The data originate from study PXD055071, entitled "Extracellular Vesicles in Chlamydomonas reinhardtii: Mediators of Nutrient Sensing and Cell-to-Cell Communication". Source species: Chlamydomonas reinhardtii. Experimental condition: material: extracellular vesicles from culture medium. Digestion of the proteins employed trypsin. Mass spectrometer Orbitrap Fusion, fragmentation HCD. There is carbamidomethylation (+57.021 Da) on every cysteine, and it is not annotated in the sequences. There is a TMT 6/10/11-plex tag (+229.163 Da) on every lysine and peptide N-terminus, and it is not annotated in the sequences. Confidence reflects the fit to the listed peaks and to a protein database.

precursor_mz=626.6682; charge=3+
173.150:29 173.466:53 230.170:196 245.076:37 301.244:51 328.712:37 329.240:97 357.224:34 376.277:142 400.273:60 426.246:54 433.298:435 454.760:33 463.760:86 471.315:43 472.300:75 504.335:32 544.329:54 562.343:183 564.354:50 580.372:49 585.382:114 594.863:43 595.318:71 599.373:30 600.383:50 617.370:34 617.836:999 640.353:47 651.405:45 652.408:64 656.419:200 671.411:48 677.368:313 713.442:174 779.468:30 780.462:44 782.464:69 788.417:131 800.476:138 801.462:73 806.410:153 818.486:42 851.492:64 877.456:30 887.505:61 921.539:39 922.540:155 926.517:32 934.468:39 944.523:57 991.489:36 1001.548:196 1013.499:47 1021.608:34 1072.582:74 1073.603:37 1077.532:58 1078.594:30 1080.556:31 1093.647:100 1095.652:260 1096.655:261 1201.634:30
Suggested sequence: LELAGSSGGAEDEGK
Confidence in the match: secure
Competing matches: none
Mods: only the fixed ones
Monoisotopic mass: 1876.9784 Da
Explained intensity: 44%
Observed mass: 1876.983 Da
Stretches of unproven order: L1-E2
What each peak is:
- 376.277: y1+
- 433.298: y2+
- 562.343: y3+
- 677.368: y4+
- 806.410: y5+
- 877.456: y6+
- 934.468: y7+
- 991.489: y8+
- 472.300: b2+
- 585.382: b3+
- 656.419: b4+
- 713.442: b5+
- 800.476: b6+
- 887.505: b7+
- 944.523: b8+
- 1001.548: b9+
- 1072.582: b10+
- 1201.634: b11+
- 544.329: y3-H2O+
- 782.464: b6-H2O+
- 926.517: b8-H2O+
- 245.076: int ED
- 230.170: cleaved tag
Another precursor seems to contribute: VAAQAFGK, 2+, precursor 625.39. Ions: b2+ 400.273, b3+ 471.315, b4+ 599.373, y4+ 651.405, y5+ 779.468, y7+ 921.539